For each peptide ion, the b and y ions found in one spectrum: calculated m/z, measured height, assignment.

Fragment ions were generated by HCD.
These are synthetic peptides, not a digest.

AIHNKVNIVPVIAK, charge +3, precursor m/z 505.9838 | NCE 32
147.113	21	y1
185.128	8	b2
218.150	25	y2
264.181	12	y5^2
322.187	12	b3
331.234	24	y3
332.200	2	b6^2
430.302	4	y4
436.230	5	b4
445.764	16	b8^2
495.298	10	b9^2
527.355	100	y5
540.861	2	y10^2
543.825	14	b10^2
564.325	6	b5
593.359	7	b11^2
597.882	7	y11^2
626.424	20	y6
663.394	6	b6
666.411	23	y12^2
739.508	5	y7
777.437	9	b7
853.551	9	y8
890.521	8	b8
952.619	4	y9
989.589	7	b9
1080.714	2	y10
1185.710	2	b11

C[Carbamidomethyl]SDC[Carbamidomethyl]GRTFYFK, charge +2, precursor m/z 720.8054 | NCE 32
147.113	79	y1
248.070	16	b2
294.181	100	y2
363.097	18	b3
419.153	13	b7^2
457.245	21	y3
492.687	17	b8^2
523.128	3	b4
539.761	36	y8^2
574.218	9	b9^2
597.274	6	y9^2
604.313	6	y4
640.790	9	y10^2
647.753	4	b10^2
705.361	4	y5
736.250	15	b6
837.298	16	b7
918.483	15	y7
984.366	56	b8
1078.514	26	y8
1147.430	95	b9
1193.541	28	y9
1280.573	15	y10
1294.498	39	b10

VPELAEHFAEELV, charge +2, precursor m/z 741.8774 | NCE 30
118.086	17	y1
197.128	20	b2
231.170	39	y2
326.171	17	b3
388.701	4	b7^2
439.255	6	b4
462.235	8	b8^2
497.753	13	b9^2
510.292	6	b5
562.275	44	b10^2
626.796	100	b11^2
639.335	8	b6
683.338	13	b12^2
692.343	8	y12^2
776.394	15	b7
923.462	12	b8
994.499	16	b9
1044.500	3	y9
1123.542	19	b10
1157.584	5	y10
1252.584	53	b11
1286.626	8	y11
1365.668	7	b12

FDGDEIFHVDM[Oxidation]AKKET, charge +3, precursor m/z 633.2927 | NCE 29
249.108	2	y2
263.103	61	b2
320.124	8	b3
362.189	2	y6^2
377.203	26	y3
435.151	8	b4
469.237	3	y8^2
481.206	1	b8^2
505.298	6	y4
537.766	15	y9^2
564.194	3	b5
576.335	5	y5
611.300	25	y10^2
667.842	14	y11^2
677.278	3	b6
723.371	13	y6
732.364	20	y12^2
789.877	10	y13^2
818.388	100	y14^2
825.385	3	b14^2
838.398	10	y7
875.901	66	y15^2
937.466	8	y8
1060.473	1	b9
1074.525	8	y9
1221.593	6	y10

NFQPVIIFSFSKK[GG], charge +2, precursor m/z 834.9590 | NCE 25
261.156	3	y1
262.119	16	b2
390.177	42	b3
476.283	4	y3
586.298	6	b5
623.351	3	y4
640.374	11	y10^2
699.382	10	b6
704.403	13	y11^2
710.383	11	y5
777.938	4	y12^2
812.466	4	b7
857.452	20	y6
970.536	25	y7
1083.620	13	y8
1182.688	5	y9
1279.741	100	y10
1407.799	5	y11
1408.762	3	b12

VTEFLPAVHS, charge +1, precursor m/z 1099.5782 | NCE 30
201.123	6	b2
243.109	49	y2
330.166	17	b3
342.177	14	y3
477.234	20	b4
510.267	100	y5
590.318	15	b5
623.351	9	y6
687.371	4	b6
758.408	8	b7
770.420	5	y7
857.477	7	b8
994.536	12	b9

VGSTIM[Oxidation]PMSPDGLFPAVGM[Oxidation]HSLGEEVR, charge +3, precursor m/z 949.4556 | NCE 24
175.119	8	y1
244.129	3	b3
274.187	6	y2
345.177	3	b4
403.230	3	y3
458.261	8	b5
589.294	8	y5
605.296	19	b6
699.346	22	y13^2
772.880	8	y14^2
833.390	3	b8
857.933	17	y16^2
920.422	6	b9
963.973	25	y18^2
1007.489	11	y19^2
1017.474	19	b10
1073.009	3	y20^2
1073.504	6	y9
1121.535	100	y21^2
1129.536	19	b22^2
1130.526	19	y10
1189.523	3	b12
1195.053	36	y22^2
1229.594	6	y11
1251.595	6	y23^2
1302.607	6	b13
1397.684	14	y13

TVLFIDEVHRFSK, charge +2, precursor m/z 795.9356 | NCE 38
147.113	18	y1
201.123	100	b2
234.145	4	y2
314.207	36	b3
381.213	5	y3
461.276	8	b4
537.314	14	y4
565.801	4	y9^2
639.336	5	y10^2
674.373	24	y5
695.878	6	y11^2
773.442	13	y6
902.484	25	y7
1017.511	43	y8
1130.595	28	y9
1277.664	25	y10
1390.748	12	y11

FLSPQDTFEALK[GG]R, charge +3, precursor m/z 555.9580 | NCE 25
175.119	3	y1
261.160	23	b2
265.674	1	y3^2
301.193	2	y4^2
348.192	8	b3
365.714	1	y5^2
417.257	7	y2
439.248	2	y6^2
489.772	1	y7^2
530.341	10	y3
601.378	18	y4
611.315	2	y9^2
659.841	46	y10^2
688.330	3	b6
703.357	100	y11^2
730.421	17	y5
759.899	5	y12^2
789.378	5	b7
877.489	7	y6
936.446	2	b8
978.537	3	y7
1065.489	1	b9
1093.564	4	y8
1221.622	1	y9

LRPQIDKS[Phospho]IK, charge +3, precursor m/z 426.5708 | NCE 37
147.113	38	y1
248.156	3	b4^2
260.197	16	y2
270.192	59	b2
367.245	9	b3
427.195	1	y3
495.304	100	b4
608.388	6	b5
670.317	3	y5
723.415	24	b6
851.510	18	b7

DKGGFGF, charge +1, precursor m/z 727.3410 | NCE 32
166.086	25	y1
223.108	67	y2
244.129	42	b2
301.151	52	b3
358.172	64	b4
370.176	36	y3
484.219	23	y5
505.241	100	b5
562.262	50	b6
612.314	63	y6

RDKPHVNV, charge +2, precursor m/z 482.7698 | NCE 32
232.129	15	y2
272.135	12	b2
317.675	59	b5^2
331.198	5	y3
367.209	100	b6^2
400.230	12	b3
424.230	25	b7^2
468.257	3	y4
497.283	1	b4
565.309	5	y5
634.342	34	b5
693.404	2	y6
733.410	12	b6
847.453	1	b7

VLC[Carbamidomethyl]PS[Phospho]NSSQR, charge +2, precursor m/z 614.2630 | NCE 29
175.119	5	y1
213.160	32	b2
303.178	3	y2
373.190	56	b3
390.210	6	y3
428.171	32	y7^2
477.242	7	y4
508.187	100	y8^2
564.729	1	y9^2
591.284	9	y5
838.316	2	b7
855.336	48	y7
1015.366	19	y8
1128.450	2	y9

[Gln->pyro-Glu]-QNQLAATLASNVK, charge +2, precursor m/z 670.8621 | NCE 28
147.113	9	y1
226.082	7	b2
246.181	2	y2
354.141	100	b3
360.224	6	y3
447.256	17	y4
467.225	54	b4
518.293	21	y5
538.262	36	b5
609.299	7	b6
631.377	19	y6
710.347	3	b7
732.425	39	y7
803.462	64	y8
874.499	51	y9
894.468	2	b9
987.583	10	y10
1194.611	2	b12